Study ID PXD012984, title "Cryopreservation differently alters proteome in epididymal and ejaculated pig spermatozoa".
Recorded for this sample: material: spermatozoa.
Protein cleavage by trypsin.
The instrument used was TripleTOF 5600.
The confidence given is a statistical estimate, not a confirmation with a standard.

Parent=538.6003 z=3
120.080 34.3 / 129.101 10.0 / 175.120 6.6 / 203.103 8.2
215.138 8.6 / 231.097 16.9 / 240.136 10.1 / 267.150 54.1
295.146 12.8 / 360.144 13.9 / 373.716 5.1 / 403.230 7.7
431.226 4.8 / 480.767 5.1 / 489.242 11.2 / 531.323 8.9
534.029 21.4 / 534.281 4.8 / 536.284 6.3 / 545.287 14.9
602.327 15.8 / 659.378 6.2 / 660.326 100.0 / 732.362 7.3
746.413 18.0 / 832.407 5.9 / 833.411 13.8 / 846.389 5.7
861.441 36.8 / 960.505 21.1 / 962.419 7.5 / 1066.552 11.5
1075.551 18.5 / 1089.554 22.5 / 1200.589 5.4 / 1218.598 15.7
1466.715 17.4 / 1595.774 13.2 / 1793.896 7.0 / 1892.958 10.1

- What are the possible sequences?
  FFTEEVDSQKIDR
Confidence: 99%

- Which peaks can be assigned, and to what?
  m/z 120.08: imm. F
m/z 175.12: y1
m/z 203.10: internal TE-CO
m/z 231.10: internal TE
m/z 267.15: a2
m/z 295.15: b2
m/z 373.72: y6++
m/z 403.23: y3
m/z 431.23: y7++
m/z 480.77: y8++
m/z 531.32: y4
m/z 536.28: y9-H2O++
m/z 545.29: y9++
m/z 659.38: y5
m/z 660.33: y11++
m/z 746.41: y6
m/z 861.44: y7
m/z 960.51: y8
m/z 1089.55: y9
m/z 1200.59: y10-H2O
m/z 1218.60: y10
m/z 1466.72: y12

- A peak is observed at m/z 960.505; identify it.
  Assignment for m/z 960.505: y8, i.e. the last 8 residues (VDSQKIDR), charge 1+.

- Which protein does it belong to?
  Complex I assembly factor ACAD9, mitochondrial (ACAD9, A0A8D1U5F4), residues 77 to 89 (not unique: other genes encoding it, 3).

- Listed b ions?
  b2.

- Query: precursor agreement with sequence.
  The theoretical value, m/z 538.5984, yields a relative error of +3.6 ppm.